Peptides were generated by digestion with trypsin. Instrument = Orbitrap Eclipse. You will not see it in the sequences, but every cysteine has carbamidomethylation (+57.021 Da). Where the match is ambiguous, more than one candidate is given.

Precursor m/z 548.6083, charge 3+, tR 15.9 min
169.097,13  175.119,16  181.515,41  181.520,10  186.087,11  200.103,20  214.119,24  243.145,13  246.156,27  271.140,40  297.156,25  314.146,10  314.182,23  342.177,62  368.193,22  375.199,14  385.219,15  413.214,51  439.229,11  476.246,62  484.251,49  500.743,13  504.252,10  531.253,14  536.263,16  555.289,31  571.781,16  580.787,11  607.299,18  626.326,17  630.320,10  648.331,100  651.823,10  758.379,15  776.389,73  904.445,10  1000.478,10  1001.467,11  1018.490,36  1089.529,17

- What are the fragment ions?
  175.119 = y1 | 246.156 = y2 | 375.199 = y3 | 476.246 = y4 | 648.331 = y6 | 776.389 = y7 | 904.445 = y8 | 1018.490 = y10 | 1089.529 = y11 | 580.787 = y12²⁺ | 651.823 = y14²⁺ | 214.119 = b3 | 271.140 = b4 | 342.177 = b5 | 413.214 = b6 | 484.251 = b7 | 555.289 = b8 | 626.326 = b9 | 630.320 = y6-H2O | 758.379 = y7-H2O | 1000.478 = y10-H2O | 1001.467 = y10-NH3 | 500.743 = y10-H2O²⁺ | 536.263 = y11-H2O²⁺ | 571.781 = y12-H2O²⁺ | 607.299 = y13-H2O²⁺ | 243.145 = a4 | 314.182 = a5 | 385.219 = a6 | 186.087 = internal GQ | 200.103 = internal AAG | 314.146 = internal GQQ

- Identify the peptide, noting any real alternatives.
  1. AAAGAAAAAGGQQTATEAR: 99%

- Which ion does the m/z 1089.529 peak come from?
  It is y11 at m/z 1089.529: the last 11 residues (AGGQQTATEAR), charge 1+.

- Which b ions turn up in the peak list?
  b3, b4, b5, b6, b7, b8 and b9.